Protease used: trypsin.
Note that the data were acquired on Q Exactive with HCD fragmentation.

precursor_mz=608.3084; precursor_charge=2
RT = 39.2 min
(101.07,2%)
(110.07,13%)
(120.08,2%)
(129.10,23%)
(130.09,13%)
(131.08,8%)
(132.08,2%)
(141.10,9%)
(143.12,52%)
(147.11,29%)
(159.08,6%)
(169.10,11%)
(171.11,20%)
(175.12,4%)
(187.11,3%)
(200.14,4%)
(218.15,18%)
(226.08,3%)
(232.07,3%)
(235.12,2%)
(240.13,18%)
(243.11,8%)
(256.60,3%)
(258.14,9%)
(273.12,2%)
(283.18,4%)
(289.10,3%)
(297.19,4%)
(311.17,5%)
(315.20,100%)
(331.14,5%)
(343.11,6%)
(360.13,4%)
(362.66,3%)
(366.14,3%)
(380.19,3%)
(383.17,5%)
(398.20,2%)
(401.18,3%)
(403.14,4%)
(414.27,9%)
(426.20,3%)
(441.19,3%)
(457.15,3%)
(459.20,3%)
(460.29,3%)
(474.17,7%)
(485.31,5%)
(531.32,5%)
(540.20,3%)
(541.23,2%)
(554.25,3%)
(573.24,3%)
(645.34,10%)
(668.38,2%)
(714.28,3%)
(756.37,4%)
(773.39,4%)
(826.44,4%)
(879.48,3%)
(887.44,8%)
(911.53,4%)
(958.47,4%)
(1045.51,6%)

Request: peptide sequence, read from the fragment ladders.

The precursor is at m/z 608.3084, its charge is 2+, and its neutral mass is 1214.602 Da.

y-ion ladder, read starting at the C-terminus, from H2O plus a proton (19.018):
y1 147.11: +128.09 = K
y2 218.15: +71.04 = A
y3 315.20: +97.05 = P
y4 414.27: +99.07 = V
y5 485.31: +71.04 = A
y6 645.34: +160.03 = C(+57.02)
y7 773.39: +128.05 = Q
y8 887.44: +114.05 = N
y9 958.47: +71.03 = A
y10 1045.51: +87.04 = S
Gap from the last y ion to MH+: 170.10 = tentatively A + V, or G + L/I, order unknown

With a proton (1.007) as the starting point, the b ladder from the N-terminus reads:
b2 171.11: +170.10 = tentatively A + V, or G + L/I, order unknown
b3 258.14: +87.03 = S

So far the sequence reads <gap 170.10>SANQC[+57.0215]AVPAK, with masses in place of the unread parts.

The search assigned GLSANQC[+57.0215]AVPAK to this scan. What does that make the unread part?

GL accounts for the 170.10 gap (calc. 170.106).
Its calculated mass is 1214.608 Da, and the precursor gives 1214.602.

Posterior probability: 0.99
Identified fragments: 147.11 y1, 218.15 y2, 315.20 y3, 414.27 y4, 485.31 y5, 645.34 y6, 773.39 y7, 887.44 y8, 958.47 y9, 1045.51 y10, 171.11 b2, 258.14 b3, 129.10 y1-18, 130.09 y1-17, 200.14 y2-18, 297.19 y3-18, 756.37 y7-17, 240.13 b3-18, 311.17 b4-18, 426.20 b5-17, 554.25 b6-17, 714.28 b7-17, 143.12 a2, 131.08 SA-28 internal, 141.10 PA-28 internal, 159.08 SA internal, 169.10 PA internal, 232.07 C[+57.0215]A internal, 243.11 NQ internal, 273.12 SAN internal, 289.10 QC[+57.0215] internal, 331.14 C[+57.0215]AV internal, 360.13 QC[+57.0215]A internal, 401.18 SANQ internal, 403.14 NQC[+57.0215] internal, 459.20 QC[+57.0215]AV internal, 474.17 ANQC[+57.0215] internal, 101.07 imm. Q